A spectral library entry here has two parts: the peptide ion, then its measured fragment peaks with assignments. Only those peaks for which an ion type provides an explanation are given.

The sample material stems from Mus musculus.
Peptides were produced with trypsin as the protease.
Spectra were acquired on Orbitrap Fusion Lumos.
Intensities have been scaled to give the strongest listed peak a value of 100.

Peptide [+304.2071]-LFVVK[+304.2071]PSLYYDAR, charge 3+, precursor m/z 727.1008
120.081 10 Imm-F
136.076 10 Imm-Y
158.093 11 y1-NH3
175.120 23 y1
229.131 8 y2-NH3
246.157 100 y2
280.169 4 internal-PSL-H2O
298.178 4 internal-PSL
305.216 18 cleaved tag
390.306 9 a1
418.300 20 b1
532.379 4 internal-VK[+304.2071]
537.375 4 a2
565.366 14 b2
598.410 9 b5²⁺
664.443 14 b3
687.319 5 y5
690.455 3 b7²⁺
763.505 9 b4
881.496 4 y12²⁺
887.426 6 y7
984.482 46 y8
1416.801 6 y9
Estimated confidence: firm

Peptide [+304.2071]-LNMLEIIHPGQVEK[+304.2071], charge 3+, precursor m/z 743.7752
101.072 7 Imm-Q
102.056 5 Imm-E
104.053 5 Imm-M
110.072 100 Imm-H
155.083 3 internal-PG
186.088 4 internal-GQ
235.119 8 internal-HP
243.135 4 internal-LE
283.141 22 internal-PGQ
305.216 14 cleaved tag
382.209 4 internal-PGQV
390.304 5 a1
418.300 16 b1
451.322 28 y1
481.290 5 y6²⁺
488.223 4 internal-NMLE
511.254 5 internal-PGQVE
532.344 21 b2
540.809 5 y7-H2O²⁺
562.356 4 y2-H2O
580.366 28 y2
635.389 8 a3
663.384 41 b3
679.433 18 y3
776.468 28 b4
864.513 18 y5
877.520 10 a5
888.487 3 b5-NH3
905.512 92 b5
961.569 44 y6
990.606 5 a6
1018.598 43 b6
1131.683 16 b7
Estimated confidence: firm

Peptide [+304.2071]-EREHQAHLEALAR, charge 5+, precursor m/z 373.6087
102.056 15 Imm-E
110.072 100 Imm-H
158.093 9 y1-NH3
175.119 27 y1
229.130 10 y2-NH3
246.157 41 y2
305.214 7 cleaved tag
359.244 17 y3
398.212 13 b7³⁺
428.735 7 b4²⁺
429.234 8 b4²⁺ isotope
430.280 19 y4
492.767 36 b5²⁺
528.283 45 b6²⁺
559.331 8 y5
596.813 39 b7²⁺
Estimated confidence: firm